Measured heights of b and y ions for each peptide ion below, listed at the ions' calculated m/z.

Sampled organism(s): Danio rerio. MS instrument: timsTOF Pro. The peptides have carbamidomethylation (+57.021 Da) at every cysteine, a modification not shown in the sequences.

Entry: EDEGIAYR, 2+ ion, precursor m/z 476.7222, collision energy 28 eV
245.077	21	b2
338.182	38	y2
409.219	20	y3
431.141	18	b4
522.303	44	y4
579.325	73	y5
708.367	100	y6
823.394	27	y7

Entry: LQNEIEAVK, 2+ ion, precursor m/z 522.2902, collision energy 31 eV
242.150	26	b2
246.181	40	y2
317.218	30	y3
356.193	50	b3
446.261	50	y4
485.235	28	b4
559.345	71	y5
598.320	21	b5
688.388	39	y6
798.399	8	b7
802.430	100	y7
897.468	20	b8
930.489	13	y8

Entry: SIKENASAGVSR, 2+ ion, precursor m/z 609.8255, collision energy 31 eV
262.151	34	y2
329.218	21	b3
361.219	38	y3
418.241	30	y4
458.261	91	b4
489.278	33	y5
572.304	20	b5
576.310	49	y6
643.341	30	b6
647.347	34	y7
730.373	21	b7
761.390	100	y8
801.410	8	b8
890.433	68	y9
957.500	21	b10
1018.528	46	y10

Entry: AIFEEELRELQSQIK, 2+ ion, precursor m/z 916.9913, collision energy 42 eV
260.197	100	y2
332.197	11	b3
388.255	71	y3
461.239	26	b4
475.287	89	y4
590.282	15	b5
603.346	49	y5
716.430	39	y6
719.325	68	b6
832.409	51	b7
845.473	11	y7
988.510	13	b8
1001.574	24	y8
1114.658	37	y9
1117.552	30	b9
1230.636	24	b10
1243.700	11	y10
1445.727	24	b12
1501.786	38	y12

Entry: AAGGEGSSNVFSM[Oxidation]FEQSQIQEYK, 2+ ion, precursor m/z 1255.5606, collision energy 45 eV
310.176	84	y2
386.167	49	b5
439.219	57	y3
443.188	70	b6
530.221	16	b7
567.277	67	y4
617.253	60	b8
680.361	49	y5
731.295	56	b9
808.420	100	y6
830.364	83	b10
895.452	56	y7
977.432	29	b11
1023.511	13	y8
1152.553	13	y9
1487.611	16	b15

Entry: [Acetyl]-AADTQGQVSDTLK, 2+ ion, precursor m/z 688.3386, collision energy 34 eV
260.197	43	y2
300.119	100	b3
361.245	76	y3
401.167	61	b4
476.271	59	y4
563.304	59	y5
586.247	43	b6
662.372	65	y6
714.305	80	b7
790.430	15	y7
813.374	38	b8
847.452	47	y8
975.511	18	y9
1076.558	12	y10
1191.585	27	y11

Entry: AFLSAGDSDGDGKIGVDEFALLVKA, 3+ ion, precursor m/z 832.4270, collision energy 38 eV
218.150	14	y2
219.113	25	b2
317.218	27	y3
332.197	39	b3
419.229	100	b4
430.302	53	y4
490.266	12	b5
543.386	23	y5
614.424	14	y6
662.314	6	b7
701.919	21	y13 2+
745.860	22	b16 2+
749.346	19	b8
761.492	34	y7
816.454	6	y16 2+
867.894	34	b18 2+
873.967	21	y17 2+
890.535	14	y8
917.483	33	y18 2+
921.395	6	b10
941.429	19	b19 2+
974.997	14	y19 2+
1003.508	66	y20 2+
1005.562	22	y9
1039.026	21	y21 2+
1082.542	36	y22 2+
1090.031	7	b22 2+
1139.084	18	y23 2+
1139.566	25	b23 2+
1161.651	6	y11
1274.735	29	y12

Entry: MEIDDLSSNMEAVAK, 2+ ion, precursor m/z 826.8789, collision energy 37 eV
261.090	100	b2
317.218	23	y3
374.174	10	b3
388.255	24	y4
489.201	36	b4
517.298	33	y5
604.228	7	b5
648.339	5	y6
717.312	11	b6
762.381	24	y7
804.344	14	b7
849.413	17	y8
936.445	47	y9
1049.530	32	y10
1164.557	27	y11
1279.583	11	y12

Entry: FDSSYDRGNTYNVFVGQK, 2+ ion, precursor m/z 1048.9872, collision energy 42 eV
332.193	100	y3
350.135	89	b3
431.261	73	y4
578.330	31	y5
677.398	41	y6
791.441	24	y7
871.358	81	b7
928.380	29	b8
954.504	17	y8
1055.552	12	y9
1143.470	40	b10
1226.616	16	y11

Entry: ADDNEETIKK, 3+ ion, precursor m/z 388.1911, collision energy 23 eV
275.208	56	y2
302.098	21	b3
388.292	60	y3
416.141	64	b4
431.237	40	y7 2+
488.751	64	y8 2+
489.340	21	y4
508.730	71	b9 2+
545.184	41	b5
546.264	100	y9 2+
618.382	22	y5
747.425	51	y6
861.468	22	y7

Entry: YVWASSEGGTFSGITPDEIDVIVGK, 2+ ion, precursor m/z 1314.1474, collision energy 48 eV
303.203	100	y3
416.287	79	y4
449.218	49	b3
520.255	61	b4
607.287	43	b5
823.362	75	b7
880.384	15	b8
1185.636	61	y11

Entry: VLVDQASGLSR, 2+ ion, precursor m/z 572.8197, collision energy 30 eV
213.160	17	b2
262.151	28	y2
312.228	30	b3
375.235	23	y3
427.255	28	b4
432.257	45	y4
519.289	86	y5
555.314	12	b5
590.326	100	y6
626.351	7	b6
718.384	37	y7
833.411	55	y8
883.488	5	b9
932.480	52	y9
1045.564	22	y10

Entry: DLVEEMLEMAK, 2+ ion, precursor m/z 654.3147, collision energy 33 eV
349.190	45	y3
457.229	41	b4
478.233	100	y4
591.317	66	y5
722.358	34	y6
830.396	59	b7
851.400	38	y7
980.443	16	y8
1079.511	20	y9